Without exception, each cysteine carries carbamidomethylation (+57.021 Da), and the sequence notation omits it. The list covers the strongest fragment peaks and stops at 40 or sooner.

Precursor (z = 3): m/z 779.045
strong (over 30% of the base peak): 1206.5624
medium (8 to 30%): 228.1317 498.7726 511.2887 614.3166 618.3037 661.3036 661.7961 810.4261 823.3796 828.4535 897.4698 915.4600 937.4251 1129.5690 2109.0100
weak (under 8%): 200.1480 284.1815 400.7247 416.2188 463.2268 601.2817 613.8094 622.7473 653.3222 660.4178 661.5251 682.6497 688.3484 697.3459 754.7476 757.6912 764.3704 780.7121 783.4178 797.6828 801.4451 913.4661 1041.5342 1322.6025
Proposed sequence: NLTSIDALSVDPATNSCLNMAK [probable]
Mods: only the fixed ones | Molecular formula: C96H163N27O36S2 | Monoisotopic mass: 2334.1195 Da | Explained intensity: 54% | Bond coverage: 9 of 21 | Source protein: Uncharacterized protein (CCNA_00519, A0A0H3C615) | Protein positions: 260-281 | Measured neutral mass: 2334.113 Da | Cleavage: one end was not made by the enzyme | Stretches of unproven order: N1-L2, T3-S4, I5-L8, P12-T14, S16-L18, N19-K22
Identified fragments: 228.1317 -> b2; 416.2188 -> b4; 463.2268 -> y4; 511.2887 -> b5-H2O; 661.3036 -> y12^2; 697.3459 -> b7-H2O; 810.4261 -> b8-H2O; 823.3796 -> y7; 828.4535 -> b8; 897.4698 -> b9-H2O; 915.4600 -> b9; 937.4251 -> y8; 1129.5690 -> b11; 1206.5624 -> y11

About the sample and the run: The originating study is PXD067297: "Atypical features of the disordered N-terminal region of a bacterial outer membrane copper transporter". The sample is from Caulobacter vibrioides NA1000. Sample conditions: strain: NA1000; medium: PYE. Proteins were proteolysed with trypsin. The measurements were made on timsTOF Pro.